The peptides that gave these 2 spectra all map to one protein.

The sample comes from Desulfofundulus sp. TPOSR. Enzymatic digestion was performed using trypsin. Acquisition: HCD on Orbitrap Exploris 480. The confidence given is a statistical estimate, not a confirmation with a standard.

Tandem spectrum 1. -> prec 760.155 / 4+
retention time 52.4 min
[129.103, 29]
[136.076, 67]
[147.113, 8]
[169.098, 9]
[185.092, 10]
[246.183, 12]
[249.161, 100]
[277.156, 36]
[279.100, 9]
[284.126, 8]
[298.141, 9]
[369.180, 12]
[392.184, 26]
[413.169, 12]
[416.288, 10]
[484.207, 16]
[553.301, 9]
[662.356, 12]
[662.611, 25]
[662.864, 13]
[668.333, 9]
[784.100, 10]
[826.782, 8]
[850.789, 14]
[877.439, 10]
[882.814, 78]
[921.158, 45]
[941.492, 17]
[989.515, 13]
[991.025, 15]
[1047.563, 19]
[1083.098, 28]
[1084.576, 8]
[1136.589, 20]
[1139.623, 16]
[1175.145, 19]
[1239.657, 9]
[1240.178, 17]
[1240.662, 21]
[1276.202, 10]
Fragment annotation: 129.10 y1-H2O; 136.08 immonium Y; 147.11 y1; 169.10 int PA; 246.18 y2; 249.16 a2; 277.16 b2; 279.10 int YD; 284.13 int DPA; 298.14 int PAE; 369.18 int PAEA; 392.18 b3; 413.17 int DPAE; 416.29 y4; 553.30 int PAEALA; 662.36 y25++++; 662.61 y25++++ M+1; 662.86 y25++++ M+2; 826.78 y23+++; 877.44 y16++; 882.81 y25+++; 921.16 y26+++; 941.49 y17++; 989.52 y9; 991.03 y18++; 1047.56 y19++; 1083.10 y20++; 1136.59 y10; 1139.62 y21++; 1175.15 y22++; 1239.66 y23++
Candidate peptides:
  LYDPAEALALVKEMASAKFDETVEVAVK (0.99)

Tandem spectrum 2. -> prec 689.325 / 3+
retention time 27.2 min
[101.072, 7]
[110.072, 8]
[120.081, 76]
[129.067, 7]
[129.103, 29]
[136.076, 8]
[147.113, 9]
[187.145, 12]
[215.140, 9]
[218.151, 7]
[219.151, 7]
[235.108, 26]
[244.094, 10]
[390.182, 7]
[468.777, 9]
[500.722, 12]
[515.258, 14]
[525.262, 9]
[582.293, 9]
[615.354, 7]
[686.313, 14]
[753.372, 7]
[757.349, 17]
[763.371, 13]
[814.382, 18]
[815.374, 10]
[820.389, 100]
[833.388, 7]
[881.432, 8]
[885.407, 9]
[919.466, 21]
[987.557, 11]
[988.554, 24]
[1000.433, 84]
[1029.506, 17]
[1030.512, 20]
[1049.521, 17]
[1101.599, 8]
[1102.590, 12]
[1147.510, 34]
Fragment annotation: 101.07 int AG-CO; 120.08 immonium F; 129.07 int AG; 129.10 y1-H2O; 147.11 y1; 218.15 y2; 244.09 int GAD; 500.72 b10++; 525.26 y10-NH3++; 686.31 b6; 757.35 b7; 763.37 y7; 814.38 b8; 820.39 y8; 885.41 b9; 919.47 y9; 1000.43 b10; 1147.51 b11
Candidate peptides:
  AREAEEAGADFVGAEDMVAK (0.99)

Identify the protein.
Large ribosomal subunit protein uL1 (rplA, A0A1M6LZI2, Desulfofundulus thermosubterraneus).

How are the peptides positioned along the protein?
LYDPAEALALVKEMASAKFDETVEVAVK (20-47), AREAEEAGADFVGAEDMVAK (84-103).

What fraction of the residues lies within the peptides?
48 of 232 residues; coverage 21%.